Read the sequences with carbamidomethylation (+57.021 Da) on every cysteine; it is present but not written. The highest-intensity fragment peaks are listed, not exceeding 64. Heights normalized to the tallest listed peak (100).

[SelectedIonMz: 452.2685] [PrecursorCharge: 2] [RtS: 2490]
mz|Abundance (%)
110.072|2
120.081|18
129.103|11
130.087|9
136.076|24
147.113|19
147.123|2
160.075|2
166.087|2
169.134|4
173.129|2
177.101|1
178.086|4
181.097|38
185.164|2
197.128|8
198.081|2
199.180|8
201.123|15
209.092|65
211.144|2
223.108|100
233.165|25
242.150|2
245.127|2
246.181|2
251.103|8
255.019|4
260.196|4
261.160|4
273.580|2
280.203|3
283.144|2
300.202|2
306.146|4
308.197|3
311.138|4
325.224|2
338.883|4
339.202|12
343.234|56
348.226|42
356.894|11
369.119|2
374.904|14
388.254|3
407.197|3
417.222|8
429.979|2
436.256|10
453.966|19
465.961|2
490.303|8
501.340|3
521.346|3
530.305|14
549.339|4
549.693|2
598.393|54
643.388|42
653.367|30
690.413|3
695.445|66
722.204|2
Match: (pyro)-QPPPLQIK
Chance of being right: 0.99
Not ruled out: n/a
Mass error: -0.1 ppm; Explained intensity: 42%; Bonds covered: 6 of 7; Precursor neutral mass: 902.522 Da
Annotated peaks: 129.103: y1-H2O, 130.087: y1-NH3, 147.113: y1, 181.097: a2, 209.092: b2, 260.196: y2, 306.146: b3, 308.197: internal-PPL, 339.202: internal-PLQ, 348.226: y6++, 388.254: y3, 436.256: internal-PPLQ, 501.340: y4, 549.339: internal-PPLQI, 598.393: y5, 695.445: y6

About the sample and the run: This one is from Homo sapiens. Ions fragmented via HCD.